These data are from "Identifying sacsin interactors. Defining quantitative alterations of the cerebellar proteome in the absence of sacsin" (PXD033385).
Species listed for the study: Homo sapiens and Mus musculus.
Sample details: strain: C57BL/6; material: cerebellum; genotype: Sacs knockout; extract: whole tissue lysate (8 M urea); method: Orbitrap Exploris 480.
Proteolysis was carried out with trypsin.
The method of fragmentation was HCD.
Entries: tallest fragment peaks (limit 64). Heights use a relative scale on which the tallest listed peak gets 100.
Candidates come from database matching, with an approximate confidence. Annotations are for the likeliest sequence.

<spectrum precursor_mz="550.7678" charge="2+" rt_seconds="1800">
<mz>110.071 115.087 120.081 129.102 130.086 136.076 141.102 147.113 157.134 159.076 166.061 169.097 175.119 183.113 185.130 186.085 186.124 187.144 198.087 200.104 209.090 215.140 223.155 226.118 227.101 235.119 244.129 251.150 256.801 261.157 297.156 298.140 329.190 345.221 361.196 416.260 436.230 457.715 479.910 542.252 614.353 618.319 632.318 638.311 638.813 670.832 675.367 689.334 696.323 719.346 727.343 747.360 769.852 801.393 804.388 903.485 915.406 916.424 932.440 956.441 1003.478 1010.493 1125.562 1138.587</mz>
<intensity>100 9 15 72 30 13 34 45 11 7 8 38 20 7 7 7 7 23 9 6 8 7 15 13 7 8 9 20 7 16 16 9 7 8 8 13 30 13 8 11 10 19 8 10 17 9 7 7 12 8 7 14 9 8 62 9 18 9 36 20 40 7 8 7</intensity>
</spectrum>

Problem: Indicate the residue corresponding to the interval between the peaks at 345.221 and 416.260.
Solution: Here the gap is 71.039, a match for alanine (A) with its residue mass of 71.037.

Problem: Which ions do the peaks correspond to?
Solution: 175.119 y(1), 345.221 y(3), 416.260 y(4), 618.319 y(6), 747.360 y(7), 804.388 y(8), 932.440 y(9), 1003.478 y(10), 169.097 b(2), 297.156 b(3), 915.406 y(9)-17, 457.715 y(9)-18^2, 141.102 a(2), 542.252 parent-17^2

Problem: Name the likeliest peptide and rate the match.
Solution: PAQGESDAVAR
Probability correct: 99%

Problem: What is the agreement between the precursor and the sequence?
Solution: Calculation gives m/z 550.7702, hence an error of -4.3 ppm.

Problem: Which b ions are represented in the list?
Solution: b2 and b3.

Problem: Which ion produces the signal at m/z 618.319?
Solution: The ion observed at m/z 618.319 is y(6). It represents the last 6 residues (SDAVAR), charge 1+.